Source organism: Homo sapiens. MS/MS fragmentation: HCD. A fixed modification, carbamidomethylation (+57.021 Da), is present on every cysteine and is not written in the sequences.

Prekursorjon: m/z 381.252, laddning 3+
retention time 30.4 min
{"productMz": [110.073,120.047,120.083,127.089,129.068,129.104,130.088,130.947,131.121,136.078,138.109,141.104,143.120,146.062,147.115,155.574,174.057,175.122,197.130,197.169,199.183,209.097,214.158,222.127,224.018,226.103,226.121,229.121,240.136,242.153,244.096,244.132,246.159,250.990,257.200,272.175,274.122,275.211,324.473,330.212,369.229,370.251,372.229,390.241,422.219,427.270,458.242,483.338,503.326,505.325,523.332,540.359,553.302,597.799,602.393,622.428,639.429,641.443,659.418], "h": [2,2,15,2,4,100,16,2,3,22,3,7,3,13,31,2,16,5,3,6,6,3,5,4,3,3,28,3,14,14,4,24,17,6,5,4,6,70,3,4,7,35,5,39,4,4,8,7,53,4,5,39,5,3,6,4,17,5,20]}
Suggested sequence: KQILGVIDKK
Posterior probability: 0.99
Cleavages seen: 7 of 9
Protein's organism: Homo sapiens
Measured neutral mass: 1140.734 Da
Residues the ladder does not order: K1-I3
Explained peaks: [(129.104, "y1-H2O"), (275.211, "y2"), (503.326, "y4"), (390.241, "y3"), (540.359, "b5"), (370.251, "b3"), (147.115, "y1"), (244.132, "int DK"), (659.418, "y6"), (639.429, "b6"), (130.088, "y1-NH3"), (120.083, "b2-H2O++"), (242.153, "int QI"), (240.136, "b2-NH3"), (483.338, "b4"), (602.393, "y5"), (523.332, "b5-NH3"), (214.158, "int QI-CO"), (257.200, "y2-H2O"), (372.229, "y3-H2O"), (330.212, "y6++"), (229.121, "int ID"), (138.109, "y2++")]